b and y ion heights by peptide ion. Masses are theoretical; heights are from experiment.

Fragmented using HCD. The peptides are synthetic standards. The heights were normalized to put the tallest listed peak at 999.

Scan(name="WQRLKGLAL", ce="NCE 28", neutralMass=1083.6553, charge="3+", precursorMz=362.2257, productMz=[132.102,203.139,315.145,385.227,385.766,441.769,449.795,471.246,477.288,584.330,712.425,769.447], height=[999,290,30,80,30,170,500,60,220,70,100,100], ion=["y1","y2","b2","b6(2+)","y7(2+)","b7(2+)","y8(2+)","b3","b8(2+)","b4","b5","b6"])

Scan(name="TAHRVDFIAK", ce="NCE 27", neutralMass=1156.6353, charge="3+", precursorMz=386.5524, productMz=[147.113,173.092,218.150,233.630,310.151,331.234,340.677,414.212,424.753,466.252,470.754,478.302,493.283,506.272,528.801,593.329,680.347,692.398,827.416,940.500], height=[320,200,290,30,30,40,230,250,90,20,80,120,999,40,390,40,100,30,270,40], ion=["y1","b2","y2","b4(2+)","b3","y3","b6(2+)","b7(2+)","y7(2+)","b4","b8(2+)","y4","y8(2+)","b9(2+)","y9(2+)","y5","b6","y6","b7","b8"])

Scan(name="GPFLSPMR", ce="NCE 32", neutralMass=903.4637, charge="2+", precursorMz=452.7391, productMz=[155.081,175.119,302.150,403.212,415.234,424.228,490.244,603.328,750.397], height=[699,310,360,310,50,70,999,809,729], ion=["b2","y1","b3","y3","b4","y7(2+)","y4","y5","y6"])

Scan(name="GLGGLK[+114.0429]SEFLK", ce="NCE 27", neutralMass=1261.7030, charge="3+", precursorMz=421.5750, productMz=[147.113,171.113,228.134,260.197,285.156,312.174,398.240,407.265,433.243,489.785,518.295,536.308,546.806,603.348,623.340,640.378,865.478,978.562], height=[340,390,100,180,40,10,20,210,260,999,709,130,999,10,799,10,270,50], ion=["y1","b2","b3","y2","b4","y5(2+)","b5","y3","y6(2+)","y7(2+)","y8(2+)","y4","y9(2+)","y10(2+)","y5","b6","y6","y7"])

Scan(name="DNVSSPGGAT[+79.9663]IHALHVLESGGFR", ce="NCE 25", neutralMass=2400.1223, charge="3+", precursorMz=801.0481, productMz=[175.119,230.077,329.146,416.178,501.262,503.210,523.262,593.322,652.305,661.852,718.394,765.389,808.901,864.457,872.930,949.967,993.483,1001.516,1036.999,1086.534,1322.696], height=[20,519,350,120,20,50,20,10,30,40,30,50,30,20,60,999,240,40,619,60,20], ion=["y1","b2","b3","b4","y9(2+)","b5","y5","y11(2+)","y6","y12(2+)","y13(2+)","y7","y14(2+)","y8","y16(2+)","y18(2+)","y19(2+)","y9","y20(2+)","y21(2+)","y12"])

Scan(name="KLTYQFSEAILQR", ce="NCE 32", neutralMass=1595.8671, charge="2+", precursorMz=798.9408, productMz=[175.119,242.186,303.178,343.234,416.262,506.297,529.346,600.383,634.356,729.425,781.424,816.457,963.526,997.499,1068.536,1091.584,1181.620,1254.648,1355.695,1422.763,1468.779], height=[240,240,80,160,220,100,100,280,60,140,120,659,959,40,40,759,60,579,999,40,320], ion=["y1","b2","y2","b3","y3","b4","y4","y5","b5","y6","b6","y7","y8","b8","b9","y9","b10","y10","y11","b12","y12"])

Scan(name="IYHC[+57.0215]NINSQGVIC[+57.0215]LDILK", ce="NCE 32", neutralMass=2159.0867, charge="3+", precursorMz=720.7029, productMz=[147.113,260.197,277.155,344.647,373.281,381.215,401.189,414.214,437.757,458.211,488.308,501.727,565.756,574.244,594.267,601.392,643.801,688.287,761.423,801.371,874.507,915.414,973.575,1002.446,1030.597,1130.505,1158.655,1187.526,1245.687,1286.595,1359.730,1399.679], height=[120,160,30,30,150,40,40,160,120,90,190,180,20,80,210,220,10,350,809,400,999,220,170,100,659,50,30,200,60,80,10,10], ion=["y1","y2","b2","b5(2+)","y3","y6(2+)","b6(2+)","b3","y7(2+)","b7(2+)","y4","b8(2+)","b9(2+)","b4","b10(2+)","y5","b11(2+)","b5","y6","b6","y7","b7","y8","b8","y9","b9","y10","b10","y11","b11","y12","b12"])